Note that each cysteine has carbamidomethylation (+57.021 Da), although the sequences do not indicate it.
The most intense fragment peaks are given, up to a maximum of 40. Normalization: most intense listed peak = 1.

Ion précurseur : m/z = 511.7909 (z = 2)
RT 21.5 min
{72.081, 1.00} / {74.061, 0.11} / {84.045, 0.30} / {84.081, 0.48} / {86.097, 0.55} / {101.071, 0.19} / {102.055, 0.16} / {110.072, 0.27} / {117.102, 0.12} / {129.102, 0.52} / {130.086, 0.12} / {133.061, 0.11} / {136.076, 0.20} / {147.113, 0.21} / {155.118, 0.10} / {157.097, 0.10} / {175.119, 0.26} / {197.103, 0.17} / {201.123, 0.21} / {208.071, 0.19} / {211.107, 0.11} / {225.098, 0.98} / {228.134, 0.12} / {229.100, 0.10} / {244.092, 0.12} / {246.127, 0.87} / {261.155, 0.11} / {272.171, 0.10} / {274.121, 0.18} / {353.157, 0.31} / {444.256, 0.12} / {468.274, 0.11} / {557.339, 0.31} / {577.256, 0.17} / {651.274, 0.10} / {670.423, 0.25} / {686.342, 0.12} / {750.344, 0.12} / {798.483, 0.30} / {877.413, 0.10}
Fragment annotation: 225.098 [b2+], 86.097 [L/I immonium], 557.339 [y5+], 353.157 [b3+], 798.483 [y7+], 84.045 [Q-NH3 immonium], 110.072 [H immonium], 175.119 [y1+], 670.423 [y6+], 101.071 [Q immonium], 197.103 [a2+], 444.256 [y4+], 74.061 [T immonium], 468.274 [y8++], 272.171 [y2+]
Shortlist: {"SHQIIATPR": "very strong"}
Formula: C44H75N15O13; Theoretical neutral mass: 1021.5669 Da; Precursor error: +0.4 ppm; Backbone bonds with an ion: 7 of 8; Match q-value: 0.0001

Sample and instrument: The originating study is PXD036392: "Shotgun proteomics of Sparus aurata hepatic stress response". The biological material was derived from Sparus aurata. Experimental condition: material: liver; trial: overcrowding; time: 54 days. Proteolysis was carried out with trypsin. MS/MS acquired on Q Exactive.